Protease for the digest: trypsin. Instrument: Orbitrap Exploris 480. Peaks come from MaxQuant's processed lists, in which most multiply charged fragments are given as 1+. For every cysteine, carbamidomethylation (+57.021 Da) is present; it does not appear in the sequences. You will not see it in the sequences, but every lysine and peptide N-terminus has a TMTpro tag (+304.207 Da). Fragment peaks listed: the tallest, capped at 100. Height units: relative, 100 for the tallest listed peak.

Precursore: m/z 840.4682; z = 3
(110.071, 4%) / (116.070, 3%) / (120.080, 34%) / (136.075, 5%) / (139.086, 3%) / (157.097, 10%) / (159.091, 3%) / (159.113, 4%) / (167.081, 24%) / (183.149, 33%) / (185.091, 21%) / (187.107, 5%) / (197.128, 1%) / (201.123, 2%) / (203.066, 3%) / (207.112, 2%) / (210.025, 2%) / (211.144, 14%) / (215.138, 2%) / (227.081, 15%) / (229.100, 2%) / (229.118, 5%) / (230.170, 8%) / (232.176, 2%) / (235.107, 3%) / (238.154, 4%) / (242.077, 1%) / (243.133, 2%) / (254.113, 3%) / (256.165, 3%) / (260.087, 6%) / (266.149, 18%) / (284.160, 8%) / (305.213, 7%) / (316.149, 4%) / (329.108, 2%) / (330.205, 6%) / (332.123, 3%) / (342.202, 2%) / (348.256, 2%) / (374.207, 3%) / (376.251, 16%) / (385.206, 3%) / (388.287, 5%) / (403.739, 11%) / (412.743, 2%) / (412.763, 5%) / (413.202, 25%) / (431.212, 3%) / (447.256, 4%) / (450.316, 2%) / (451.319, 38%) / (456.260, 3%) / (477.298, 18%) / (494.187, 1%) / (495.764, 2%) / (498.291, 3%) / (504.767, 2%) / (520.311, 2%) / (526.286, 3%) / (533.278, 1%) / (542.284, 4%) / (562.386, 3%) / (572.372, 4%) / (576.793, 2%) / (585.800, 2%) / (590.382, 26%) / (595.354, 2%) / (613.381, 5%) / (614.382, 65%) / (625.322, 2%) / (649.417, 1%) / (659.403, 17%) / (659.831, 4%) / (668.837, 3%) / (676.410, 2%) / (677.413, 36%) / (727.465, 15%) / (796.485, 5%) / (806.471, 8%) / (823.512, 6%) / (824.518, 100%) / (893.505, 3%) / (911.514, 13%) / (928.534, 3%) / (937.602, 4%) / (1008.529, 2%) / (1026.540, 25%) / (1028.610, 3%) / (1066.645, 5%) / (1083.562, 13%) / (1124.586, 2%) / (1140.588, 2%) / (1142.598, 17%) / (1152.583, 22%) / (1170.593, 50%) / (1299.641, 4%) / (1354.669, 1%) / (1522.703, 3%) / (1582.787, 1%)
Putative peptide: ATLSFSDGSPSVELPIYK (99%)
PTMs: only the fixed ones
Elemental formula: C103[13C]14H185N21[15N]4O35
Calculated mass: 2518.3816 Da
Order not shown by the fragments: F5-S6, P10-S11
Peak labels: [(120.08, "imm. F"), (136.08, "imm. Y"), (157.10, "int(SP-CO)"), (159.11, "int(SV-CO)"), (167.08, "int(SP-H2O)"), (183.15, "int(LP-CO)"), (185.09, "int(SP)"), (187.11, "int(SV)"), (197.13, "int(TL-H2O)"), (201.12, "int(LS)"), (203.07, "int(SD)"), (207.11, "int(SF-CO)"), (211.14, "int(LP)"), (215.14, "int(TL)"), (229.12, "int(VE)"), (235.11, "int(SF)"), (242.08, "int(SDG-H2O)"), (243.13, "int(EL)"), (260.09, "int(SDG)"), (266.15, "int(PSV-H2O)"), (284.16, "int(PSV)"), (305.21, "intact tag"), (316.15, "int(SVE)"), (342.20, "int(VEL)"), (348.26, "a1"), (374.21, "int(PIY)"), (376.25, "b1"), (412.76, "y4++"), (413.20, "int(PSVE)"), (451.32, "y1"), (477.30, "b2"), (526.29, "int(PSVEL)"), (562.39, "a3"), (572.37, "b3-H2O"), (590.38, "b3"), (614.38, "y2"), (649.42, "a4"), (659.40, "b4-H2O"), (677.41, "b4"), (727.47, "y3"), (806.47, "b5-H2O"), (824.52, "y4"), (893.51, "b6-H2O"), (911.51, "b6"), (937.60, "y5"), (1008.53, "b7-H2O"), (1026.54, "b7"), (1066.65, "y6"), (1083.56, "b8"), (1142.60, "a9"), (1152.58, "b9-H2O"), (1170.59, "b9"), (1354.67, "b11"), (1582.79, "b13")]